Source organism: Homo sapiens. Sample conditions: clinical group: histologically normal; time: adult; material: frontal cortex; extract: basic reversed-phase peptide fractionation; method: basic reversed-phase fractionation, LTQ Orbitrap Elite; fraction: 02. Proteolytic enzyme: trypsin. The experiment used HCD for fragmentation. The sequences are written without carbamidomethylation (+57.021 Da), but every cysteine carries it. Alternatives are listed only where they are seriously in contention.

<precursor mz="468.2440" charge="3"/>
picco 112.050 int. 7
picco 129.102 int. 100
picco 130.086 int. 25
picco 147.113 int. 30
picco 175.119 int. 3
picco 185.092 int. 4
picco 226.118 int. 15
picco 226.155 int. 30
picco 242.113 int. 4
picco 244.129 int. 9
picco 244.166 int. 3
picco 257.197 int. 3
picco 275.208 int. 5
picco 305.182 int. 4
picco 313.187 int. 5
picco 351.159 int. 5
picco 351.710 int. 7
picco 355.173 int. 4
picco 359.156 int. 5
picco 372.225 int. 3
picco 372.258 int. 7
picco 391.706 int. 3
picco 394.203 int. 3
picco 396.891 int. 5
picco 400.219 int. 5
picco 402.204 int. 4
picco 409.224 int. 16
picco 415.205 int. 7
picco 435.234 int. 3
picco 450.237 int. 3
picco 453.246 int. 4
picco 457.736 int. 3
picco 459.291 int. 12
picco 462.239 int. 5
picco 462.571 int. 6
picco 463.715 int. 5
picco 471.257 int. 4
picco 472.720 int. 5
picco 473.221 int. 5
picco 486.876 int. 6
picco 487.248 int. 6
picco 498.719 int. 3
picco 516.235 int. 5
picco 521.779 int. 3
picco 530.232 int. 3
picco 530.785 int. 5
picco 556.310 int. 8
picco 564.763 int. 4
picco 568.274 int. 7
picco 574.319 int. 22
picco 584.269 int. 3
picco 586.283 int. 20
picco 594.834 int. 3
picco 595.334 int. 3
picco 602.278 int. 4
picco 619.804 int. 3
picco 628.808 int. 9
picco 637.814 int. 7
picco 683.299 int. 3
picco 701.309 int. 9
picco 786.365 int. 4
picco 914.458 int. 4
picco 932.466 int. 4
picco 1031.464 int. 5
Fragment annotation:
y1-H2O	129.102
y1-NH3	130.086
y1	147.113
internal SP	185.092
internal PK	226.155
internal DK	244.129
y2-H2O	257.197
y2	275.208
internal SPK	313.187
b6^2	351.159
y6^2	351.710
internal KDD	359.156
internal DKK	372.225
y3	372.258
y10^3	396.891
y7-H2O^2	400.219
y7^2	409.224
b7^2	415.205
y11^3	435.234
b4-H2O	453.246
y8-H2O^2	457.736
y4	459.291
parent-H2O^3	462.239
parent-NH3^3	462.571
b8-H2O^2	463.715
b4	471.257
b8^2	472.720
b8^2 M+1	473.221
internal DKKD	487.248
b9^2	516.235
y9-H2O^2	521.779
y9^2	530.785
y5-H2O	556.310
b10^2	564.763
b5-H2O	568.274
y5	574.319
b5	586.283
y10^2	594.834
y10^2 M+1	595.334
b11-H2O^2	619.804
b11^2	628.808
b6-H2O	683.299
b6	701.309
y8-H2O	914.458
y8	932.466
b9	1031.464
Interpretation: [Acetyl]-GDKKDDKDSPKK [secure, 99%]
Modified residues: acetylation on the N-terminus | Calculated monoisotopic mass: 1401.7100 Da | Explained intensity: 84% | Bond coverage: 11 of 11 | Taxon: Homo sapiens | Precursor neutral mass: 1401.710 Da